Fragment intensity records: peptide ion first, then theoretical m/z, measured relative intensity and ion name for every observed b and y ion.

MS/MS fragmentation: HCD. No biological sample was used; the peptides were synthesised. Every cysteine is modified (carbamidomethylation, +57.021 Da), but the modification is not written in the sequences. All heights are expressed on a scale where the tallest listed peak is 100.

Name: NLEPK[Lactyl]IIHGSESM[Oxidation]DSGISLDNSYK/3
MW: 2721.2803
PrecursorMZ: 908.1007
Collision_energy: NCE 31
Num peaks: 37
147.113 17 y1
199.108 1 y3(2+)
228.134 100 b2
310.176 12 y2
357.177 64 b3
397.208 7 y3
509.290 1 b8(2+)
511.251 32 y4
626.278 10 y5
673.301 11 y12(2+)
689.354 2 b12(2+)
739.362 12 y6
762.872 6 b13(2+)
781.338 2 y14(2+)
820.385 4 b14(2+)
826.394 73 y7
892.412 1 b16(2+)
921.894 5 y17(2+)
939.478 12 y8
978.436 5 y18(2+)
996.500 10 y9
1034.978 3 y19(2+)
1049.012 4 b19(2+)
1083.532 19 y10
1135.036 5 y20(2+)
1163.547 1 b21(2+)
1183.563 57 y21(2+)
1198.559 8 y11
1207.063 5 b22(2+)
1345.594 2 y12
1377.701 2 b12
1432.626 4 y13
1524.736 1 b13
1561.669 1 y14
1648.701 2 y15
1705.722 9 y16
1842.781 2 y17

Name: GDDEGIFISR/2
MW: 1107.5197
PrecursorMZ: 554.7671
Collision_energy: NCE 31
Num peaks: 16
173.056 33 b2
175.119 23 y1
262.151 24 y2
288.083 31 b3
375.235 18 y3
411.229 1 y7(2+)
417.125 4 b4
468.743 1 y8(2+)
474.147 4 b5
522.303 100 y4
587.231 3 b6
635.388 21 y5
692.409 75 y6
734.299 3 b7
821.452 14 y7
936.479 16 y8

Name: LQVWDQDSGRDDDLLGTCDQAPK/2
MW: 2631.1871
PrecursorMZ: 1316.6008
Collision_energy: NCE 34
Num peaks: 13
147.113 19 y1
242.150 70 b2
244.166 100 y2
315.203 27 y3
341.218 20 b3
443.261 26 y4
718.319 11 y6
876.388 23 y8
989.472 11 y9
995.942 10 y18(2+)
1185.565 8 b10
1530.646 24 b13
1756.814 14 b15

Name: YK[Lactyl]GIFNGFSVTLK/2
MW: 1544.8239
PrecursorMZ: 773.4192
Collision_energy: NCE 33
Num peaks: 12
147.113 16 y1
260.197 10 y2
361.245 32 y3
364.187 67 b2
421.208 100 b3
460.313 19 y4
534.292 8 b4
547.345 16 y5
681.361 1 b5
694.413 7 y6
751.435 42 y7
795.404 3 b6

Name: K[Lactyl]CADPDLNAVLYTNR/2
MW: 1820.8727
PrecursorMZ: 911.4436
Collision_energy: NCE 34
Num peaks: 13
175.119 24 y1
289.162 3 y2
390.210 13 y3
553.273 18 y4
666.357 24 y5
765.425 11 y6
836.462 12 y7
950.505 16 y8
1063.589 25 y9
1178.616 8 y10
1275.669 100 y11
1390.696 16 y12
1461.733 21 y13

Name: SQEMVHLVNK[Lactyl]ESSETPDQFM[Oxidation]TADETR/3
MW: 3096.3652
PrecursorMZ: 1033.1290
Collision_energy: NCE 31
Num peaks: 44
175.119 19 y1
216.098 26 b2
276.167 27 y2
345.140 12 b3
405.209 20 y3
413.200 1 b7(2+)
420.182 4 y7(2+)
476.181 8 b4
493.716 1 y8(2+)
520.236 24 y4
557.745 7 y9(2+)
575.249 4 b5
619.814 23 b10(2+)
663.785 100 y11(2+)
684.335 26 b11(2+)
692.321 45 y6
712.308 15 b6
714.309 36 y12(2+)
727.851 18 b12(2+)
771.367 4 b13(2+)
825.392 24 b7
835.888 4 b14(2+)
839.356 31 y7
886.412 5 b15(2+)
924.461 37 b8
986.425 24 y8
1038.504 13 b9
1114.483 12 y9
1130.015 1 b19(2+)
1203.533 1 b20(2+)
1229.510 10 y10
1238.620 15 b10
1254.057 7 b21(2+)
1311.603 1 y22(2+)
1326.563 99 y11
1367.662 33 b11
1377.123 2 y23(2+)
1427.611 19 y12
1454.694 6 b12
1556.653 1 y13
1643.685 4 y14
1670.769 4 b14
1730.717 1 y15
1771.817 18 b15

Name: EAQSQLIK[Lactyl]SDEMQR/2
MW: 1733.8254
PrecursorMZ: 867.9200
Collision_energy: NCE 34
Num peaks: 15
175.119 46 y1
303.178 6 y2
329.146 18 b3
416.178 6 b4
434.218 11 y3
563.261 32 y4
651.315 8 b11(2+)
678.288 15 y5
765.320 65 y6
965.436 100 y7
1078.520 70 y8
1191.604 54 y9
1319.662 15 y10
1406.694 37 y11
1534.753 8 y12

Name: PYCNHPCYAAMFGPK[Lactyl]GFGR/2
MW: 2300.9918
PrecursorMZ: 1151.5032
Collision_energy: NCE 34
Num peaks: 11
175.119 74 y1
232.140 38 y2
261.123 39 b2
436.230 45 y4
733.399 34 y6
790.421 100 y7
937.489 57 y8
1068.530 24 y9
1139.567 54 y10
1210.604 61 y11
1373.667 43 y12

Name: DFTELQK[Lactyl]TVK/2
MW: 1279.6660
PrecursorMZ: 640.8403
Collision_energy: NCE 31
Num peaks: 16
147.113 43 y1
246.181 22 y2
263.103 70 b2
347.229 25 y3
364.150 20 b3
394.747 3 y6(2+)
459.269 4 y7(2+)
493.193 6 b4
509.793 7 y8(2+)
547.345 42 y4
606.277 1 b5
675.404 51 y5
734.336 6 b6
788.488 100 y6
917.530 55 y7
1018.578 54 y8